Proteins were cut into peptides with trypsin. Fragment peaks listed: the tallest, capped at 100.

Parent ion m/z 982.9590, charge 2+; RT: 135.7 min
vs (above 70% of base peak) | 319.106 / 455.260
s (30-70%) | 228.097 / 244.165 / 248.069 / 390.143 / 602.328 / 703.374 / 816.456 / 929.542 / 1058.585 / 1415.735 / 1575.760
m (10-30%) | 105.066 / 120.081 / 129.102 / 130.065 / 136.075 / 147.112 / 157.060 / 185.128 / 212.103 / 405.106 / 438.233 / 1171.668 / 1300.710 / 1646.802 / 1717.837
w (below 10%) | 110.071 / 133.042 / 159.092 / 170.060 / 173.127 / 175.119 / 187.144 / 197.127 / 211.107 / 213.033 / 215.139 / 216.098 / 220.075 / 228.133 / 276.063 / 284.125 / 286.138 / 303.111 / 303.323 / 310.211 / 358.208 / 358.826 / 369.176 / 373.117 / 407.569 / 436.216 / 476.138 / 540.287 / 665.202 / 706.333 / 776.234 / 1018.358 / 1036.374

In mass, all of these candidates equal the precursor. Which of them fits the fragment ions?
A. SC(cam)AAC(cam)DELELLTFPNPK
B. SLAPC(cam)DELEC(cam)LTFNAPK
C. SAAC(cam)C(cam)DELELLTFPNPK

Answer: A

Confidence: secure, 99%
Assignments: {"147.112": "y1", "244.165": "y2", "358.208": "y3", "455.260": "y4", "602.328": "y5", "703.374": "y6", "816.456": "y7", "929.542": "y8", "1058.585": "y9", "1171.668": "y10", "1300.710": "y11", "1415.735": "y12", "1575.760": "y13", "1646.802": "y14", "1717.837": "y15", "248.069": "b2", "319.106": "b3", "390.143": "b4", "665.202": "b6", "1036.374": "b9", "129.102": "y1-H2O", "438.233": "y4-NH3", "776.234": "b7-H2O", "1018.358": "b9-H2O", "220.075": "a2", "187.144": "LT-CO internal", "197.127": "LT-H2O internal", "212.103": "PN internal", "215.139": "LT internal", "276.063": "C(cam)D internal", "303.111": "C(cam)AA internal", "405.106": "C(cam)DE internal", "120.081": "F immonium", "133.042": "C(cam) immonium"}